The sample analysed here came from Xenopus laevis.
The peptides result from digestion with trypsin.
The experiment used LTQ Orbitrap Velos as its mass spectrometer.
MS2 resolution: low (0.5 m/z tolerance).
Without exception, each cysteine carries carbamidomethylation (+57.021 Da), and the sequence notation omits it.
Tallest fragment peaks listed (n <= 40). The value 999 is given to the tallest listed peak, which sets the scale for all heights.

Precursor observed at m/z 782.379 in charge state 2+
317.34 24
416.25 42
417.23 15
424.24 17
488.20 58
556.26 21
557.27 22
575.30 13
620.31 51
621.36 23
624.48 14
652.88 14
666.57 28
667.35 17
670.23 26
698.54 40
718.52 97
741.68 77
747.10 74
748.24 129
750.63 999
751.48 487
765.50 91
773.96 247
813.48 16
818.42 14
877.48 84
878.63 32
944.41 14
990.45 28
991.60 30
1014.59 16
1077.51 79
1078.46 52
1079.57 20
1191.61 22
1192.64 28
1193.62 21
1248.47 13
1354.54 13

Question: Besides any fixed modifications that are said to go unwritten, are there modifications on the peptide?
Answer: Yes - oxidation on M4 and oxidation on M11.

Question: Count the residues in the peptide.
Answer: Number of residues: 15.

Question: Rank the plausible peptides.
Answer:
1. APGM[Oxidation]NSIEQGM[Oxidation]VGLK | 98%

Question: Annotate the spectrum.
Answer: y3 +GLK 317.34, y4 +V 416.25, y6 +GM[Oxidation] 620.31, y7 +Q 748.24, y8 +E 877.48, y9 +I 990.45, y10 +S 1077.51, y11 +N 1191.61, y13 2+ +GM[Oxidation] 698.54, y14 2+ +P 747.10, b9 944.41, b6-H2O 556.26, b6-NH3 557.27, b7-NH3 670.23, y4 13C 417.23, y6 13C 621.36, y8 13C 878.63, y10 13C 1078.46

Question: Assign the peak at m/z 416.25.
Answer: The m/z 416.25 peak is y4, meaning the last 4 residues (VGLK), charge 1+.

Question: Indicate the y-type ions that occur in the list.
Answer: y3, y4, y6, y7, y8, y9, y10, y11, y13 and y14.

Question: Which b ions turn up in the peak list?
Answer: b9.

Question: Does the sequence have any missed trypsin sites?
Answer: Missed sites: 0.